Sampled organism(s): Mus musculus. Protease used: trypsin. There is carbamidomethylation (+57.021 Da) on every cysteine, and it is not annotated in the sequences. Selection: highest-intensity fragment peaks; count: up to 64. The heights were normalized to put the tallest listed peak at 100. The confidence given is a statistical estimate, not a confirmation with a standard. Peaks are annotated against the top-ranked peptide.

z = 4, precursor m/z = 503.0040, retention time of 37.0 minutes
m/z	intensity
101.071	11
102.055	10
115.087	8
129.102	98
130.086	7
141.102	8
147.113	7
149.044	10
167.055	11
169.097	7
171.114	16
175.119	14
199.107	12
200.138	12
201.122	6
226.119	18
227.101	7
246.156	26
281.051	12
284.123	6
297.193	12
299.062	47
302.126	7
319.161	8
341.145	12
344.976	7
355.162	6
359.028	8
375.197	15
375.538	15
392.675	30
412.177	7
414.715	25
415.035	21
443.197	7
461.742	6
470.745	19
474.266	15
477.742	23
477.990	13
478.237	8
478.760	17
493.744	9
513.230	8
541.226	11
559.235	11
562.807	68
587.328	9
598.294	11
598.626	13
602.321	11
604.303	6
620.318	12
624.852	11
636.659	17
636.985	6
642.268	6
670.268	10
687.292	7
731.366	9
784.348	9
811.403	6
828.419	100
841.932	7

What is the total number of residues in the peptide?
It has 18 residues.

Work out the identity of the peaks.
- 828.419: y7
- 562.807: y10 2+
- 246.156: y2
- 414.715: y7 2+
- 477.742: y17 4+
- 226.119: internal-PQ
- 636.659: y17 3+
- 478.760: y8 2+
- 171.114: a2
- 375.538: y10 3+
- 474.266: y4
- 375.197: y3
- 175.119: y1
- 477.990: y17 4+ 13C
- 199.107: b2
- 620.318: y11 2+
- 200.138: internal-AK
- 341.145: internal-PQD
- 297.193: internal-PAK
- 541.226: internal-PQDAE
- 101.071: immonium Q
- 602.321: y5
- 102.055: immonium E
- 731.366: y6
- 478.237: y17 4+ 13C2
- 513.230: b5
- 141.102: internal-PA-CO
- 169.097: internal-PA
- 227.101: internal-PE
- 443.197: b8 2+
- 642.268: b6
- 355.162: internal-PEQ
- 604.303: y16 3+
- 284.123: internal-DPA
- 811.403: y7-NH3

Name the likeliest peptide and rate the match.
TPQDAEKDPAKPEQVEAR
Certainty: 99%